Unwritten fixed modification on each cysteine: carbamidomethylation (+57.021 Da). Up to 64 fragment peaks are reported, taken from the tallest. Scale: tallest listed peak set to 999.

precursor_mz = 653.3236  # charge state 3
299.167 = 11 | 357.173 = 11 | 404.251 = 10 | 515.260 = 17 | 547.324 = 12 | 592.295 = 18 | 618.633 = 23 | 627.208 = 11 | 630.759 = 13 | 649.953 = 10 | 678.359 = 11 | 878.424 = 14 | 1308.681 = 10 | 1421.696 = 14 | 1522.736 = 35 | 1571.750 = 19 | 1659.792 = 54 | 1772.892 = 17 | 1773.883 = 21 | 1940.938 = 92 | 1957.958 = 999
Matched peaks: 299.167 = b3+, 404.251 = y3+, 515.260 = y10++, 878.424 = y16-NH3++, 1421.696 = y13+, 1522.736 = y14+, 1659.792 = y15+, 1772.892 = y16+, 1773.883 = y16+ isotope, 1957.958 = precursor+
Likeliest peptide: NAIHTYTQAGSHMAAK[Lactyl]GK (unlikely)
Observed mass: 1956.949 Da

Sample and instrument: Sample: Mus musculus. Conditions of this sample: material: kidney. Proteolysis was carried out with trypsin. Spectrometer: timsTOF Pro. Multiply charged fragments may be listed at their singly charged m/z, since the data were charge-deconvoluted.